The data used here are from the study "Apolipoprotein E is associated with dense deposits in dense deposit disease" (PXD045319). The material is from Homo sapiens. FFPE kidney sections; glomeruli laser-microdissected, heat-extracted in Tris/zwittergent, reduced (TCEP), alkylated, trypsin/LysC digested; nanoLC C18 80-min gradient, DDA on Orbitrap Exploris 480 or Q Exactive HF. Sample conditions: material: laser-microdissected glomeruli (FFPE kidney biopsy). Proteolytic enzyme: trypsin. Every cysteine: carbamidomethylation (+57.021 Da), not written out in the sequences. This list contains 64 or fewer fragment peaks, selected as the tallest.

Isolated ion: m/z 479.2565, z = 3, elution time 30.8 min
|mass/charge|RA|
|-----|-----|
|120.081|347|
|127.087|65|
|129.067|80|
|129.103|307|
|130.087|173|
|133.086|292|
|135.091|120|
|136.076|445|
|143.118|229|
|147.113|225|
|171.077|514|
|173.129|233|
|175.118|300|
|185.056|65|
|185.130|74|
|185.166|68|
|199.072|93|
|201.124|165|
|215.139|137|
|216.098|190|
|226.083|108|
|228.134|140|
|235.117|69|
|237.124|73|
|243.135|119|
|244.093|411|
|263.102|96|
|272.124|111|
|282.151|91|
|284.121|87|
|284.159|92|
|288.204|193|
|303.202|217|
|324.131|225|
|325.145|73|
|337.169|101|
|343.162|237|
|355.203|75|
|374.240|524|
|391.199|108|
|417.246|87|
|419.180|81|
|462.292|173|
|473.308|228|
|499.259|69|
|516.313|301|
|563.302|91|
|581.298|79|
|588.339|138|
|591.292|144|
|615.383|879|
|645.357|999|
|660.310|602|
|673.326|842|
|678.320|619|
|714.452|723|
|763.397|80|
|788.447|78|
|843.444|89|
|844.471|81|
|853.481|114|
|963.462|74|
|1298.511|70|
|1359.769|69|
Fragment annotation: 147.113 y1 +K, 303.202 y2 +K[Formyl], 374.240 y3 +A, 473.308 y4 +V, 588.339 y5 +D, 645.357 y6 +G, 324.131 b3 +GEH, 591.292 b6 +PGL, 678.320 b7 +S, 963.462 b10 +IGD, 129.103 y1-H2O, 130.087 y1-NH3, 660.310 b7-H2O, 272.124 int(GDV), 343.162 int(GDVA)
Proposed peptides:
* GEHPGLSIGDVAK[Formyl]K, probable
Mods: formylation on K13
Calculated mass: 1434.7467 Da
Matched intensity: 34%
Bonds covered: 9 of 13
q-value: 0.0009
Observed mass: 1434.748 Da